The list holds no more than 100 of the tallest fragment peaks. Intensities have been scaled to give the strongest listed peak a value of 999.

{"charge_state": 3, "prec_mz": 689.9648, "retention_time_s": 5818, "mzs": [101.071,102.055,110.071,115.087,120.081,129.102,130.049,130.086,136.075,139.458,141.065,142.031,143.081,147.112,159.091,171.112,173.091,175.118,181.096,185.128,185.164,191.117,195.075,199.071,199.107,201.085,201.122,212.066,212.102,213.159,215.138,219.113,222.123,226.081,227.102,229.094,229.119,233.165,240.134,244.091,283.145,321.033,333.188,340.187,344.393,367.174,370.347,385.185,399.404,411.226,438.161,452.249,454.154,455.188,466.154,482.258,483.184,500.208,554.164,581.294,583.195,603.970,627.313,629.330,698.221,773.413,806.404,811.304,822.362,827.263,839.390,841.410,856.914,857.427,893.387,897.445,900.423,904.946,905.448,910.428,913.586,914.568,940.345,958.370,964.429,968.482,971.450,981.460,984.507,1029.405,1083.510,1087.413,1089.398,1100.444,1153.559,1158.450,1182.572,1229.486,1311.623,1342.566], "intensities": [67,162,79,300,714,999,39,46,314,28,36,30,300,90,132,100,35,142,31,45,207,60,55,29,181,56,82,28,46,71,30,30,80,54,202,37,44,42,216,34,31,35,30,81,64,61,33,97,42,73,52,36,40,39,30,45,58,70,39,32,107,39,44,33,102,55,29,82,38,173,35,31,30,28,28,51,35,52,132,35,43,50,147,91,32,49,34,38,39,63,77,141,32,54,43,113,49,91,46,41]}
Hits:
- AAENNPELAAFIDEC[Glutathione]R (confidence 90%)
PTMs: glutathionylation on C15; Elemental formula: C84H130N24O33S2; Calculated mass: 2066.8674 Da; Precursor mass error: +2.5 ppm; Intensity explained: 34%; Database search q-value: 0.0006; From protein: Leucine--tRNA ligase (leuS, Q8XBN8); Protein positions: 271-286; Precursor neutral mass: 2066.873 Da
Fragment annotation:
m/z 102.055: immonium E
m/z 115.087: a2
m/z 120.081: immonium F
m/z 143.081: b2
m/z 175.118: y1
m/z 340.187: int PEL
m/z 455.188: int ENNP
m/z 482.258: int PELAA
m/z 483.184: b5-NH3
m/z 500.208: b5
m/z 583.195: y2
m/z 629.330: int PELAAF
m/z 822.362: b8-NH3
m/z 827.263: y4
m/z 839.390: b8
m/z 910.428: b9
m/z 940.345: y5
m/z 964.429: b10-NH3
m/z 981.460: b10
m/z 1087.413: y6
m/z 1158.450: y7
m/z 1229.486: y8
m/z 1342.566: y9

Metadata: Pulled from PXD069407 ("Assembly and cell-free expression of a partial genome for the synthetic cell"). Experimental condition: material: cell-free expression reaction (PURE system); time: 16 h at 37 °C; extract: tryptic digest. Protease for the digest: trypsin. Spectrometer: Q Exactive.